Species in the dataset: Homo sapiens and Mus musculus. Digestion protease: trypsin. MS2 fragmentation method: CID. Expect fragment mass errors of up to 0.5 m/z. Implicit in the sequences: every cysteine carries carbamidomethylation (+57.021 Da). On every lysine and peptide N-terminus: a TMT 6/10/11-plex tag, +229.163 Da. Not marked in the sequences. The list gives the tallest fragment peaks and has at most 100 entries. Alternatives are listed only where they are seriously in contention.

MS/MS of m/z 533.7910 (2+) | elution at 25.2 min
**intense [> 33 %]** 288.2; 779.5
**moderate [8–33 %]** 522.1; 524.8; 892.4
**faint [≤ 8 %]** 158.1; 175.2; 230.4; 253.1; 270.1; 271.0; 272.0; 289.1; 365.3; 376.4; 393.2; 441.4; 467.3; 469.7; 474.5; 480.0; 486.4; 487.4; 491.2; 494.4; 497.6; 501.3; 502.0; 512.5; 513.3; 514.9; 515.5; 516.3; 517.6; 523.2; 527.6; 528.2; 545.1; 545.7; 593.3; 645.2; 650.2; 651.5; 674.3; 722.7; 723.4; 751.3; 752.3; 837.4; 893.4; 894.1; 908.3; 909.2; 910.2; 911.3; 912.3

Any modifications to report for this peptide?
No.

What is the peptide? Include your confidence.
YEAGEIR (high, 98%)

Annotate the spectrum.
175.2 [y1], 271.0 [y2-NH3], 288.2 [y2], 393.2 [b1], 522.1 [b2], 523.2 [b2 M+1], 524.8 [precursor-H2O^2], 528.2 [y5-NH3], 593.3 [b3], 650.2 [b4], 674.3 [y6], 751.3 [a5], 779.5 [b5], 892.4 [b6], 893.4 [b6 M+1]

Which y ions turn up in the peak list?
y1, y2 and y6.